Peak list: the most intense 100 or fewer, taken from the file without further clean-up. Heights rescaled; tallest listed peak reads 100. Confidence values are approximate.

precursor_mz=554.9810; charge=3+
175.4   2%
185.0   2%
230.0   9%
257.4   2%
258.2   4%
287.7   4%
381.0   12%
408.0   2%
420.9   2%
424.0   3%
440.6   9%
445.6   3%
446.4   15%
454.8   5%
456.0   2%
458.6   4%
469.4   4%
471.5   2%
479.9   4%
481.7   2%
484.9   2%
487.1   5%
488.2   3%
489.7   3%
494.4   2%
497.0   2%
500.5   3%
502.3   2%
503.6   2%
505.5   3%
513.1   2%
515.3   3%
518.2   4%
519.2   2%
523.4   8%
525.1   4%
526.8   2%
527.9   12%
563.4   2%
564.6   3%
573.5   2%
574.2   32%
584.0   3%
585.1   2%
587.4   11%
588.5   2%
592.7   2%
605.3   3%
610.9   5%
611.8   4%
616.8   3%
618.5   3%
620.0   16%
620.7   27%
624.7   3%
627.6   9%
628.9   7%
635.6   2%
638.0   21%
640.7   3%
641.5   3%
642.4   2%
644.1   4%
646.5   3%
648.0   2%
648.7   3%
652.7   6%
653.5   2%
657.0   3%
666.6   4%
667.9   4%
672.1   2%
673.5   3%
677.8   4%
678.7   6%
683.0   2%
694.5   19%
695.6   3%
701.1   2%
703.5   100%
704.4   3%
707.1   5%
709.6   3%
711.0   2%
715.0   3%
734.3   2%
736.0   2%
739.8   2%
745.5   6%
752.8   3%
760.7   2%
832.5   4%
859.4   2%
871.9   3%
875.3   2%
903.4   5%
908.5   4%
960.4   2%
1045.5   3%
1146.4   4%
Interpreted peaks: 446.4 (y4), 673.5 (y6), 381.0 (y7++), 1045.5 (y10), 523.4 (y10++), 638.0 (y12++), 703.5 (y13++), 258.2 (b2), 903.4 (b8), 694.5 (y13-H2O++), 230.0 (a2), 574.2 (y5 or y11++)
Peptide: (cam)-TVMKTGLDSVKSALR
Certainty: fairly high
Alternatives: none
Modifications: carbamidomethylation on the N-terminus
Molecular formula: C70H127N21O23S
Calculated mass: 1661.9134 Da
Explained intensity: 41%
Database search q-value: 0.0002
Protein: Ryanodine receptor 2 (Ryr2, E9Q401)
Species: Mus musculus

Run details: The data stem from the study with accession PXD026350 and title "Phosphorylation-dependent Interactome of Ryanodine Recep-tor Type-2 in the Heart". The biological material was derived from Mus musculus. The study maps proteins that bind the cardiac ryanodine receptor RyR2 in mouse ventricles and asks how phosphorylation at serine 2814 changes these interactions. Wild-type ventricular lysates were pulled down with anti-RyR2 antibody, IgG isotype control or beads only. Parallel anti-RyR2 pull-downs were done from wild-type, S2814A (non-phosphorylatable) and S2814D (phosphomimetic) knock-in mice. The sample: material: heart ventricle lysate. Enzyme used for proteolysis: trypsin. Acquisition: CID on LTQ Orbitrap Discovery. Fragment masses are of low resolution, good to about 0.5 m/z.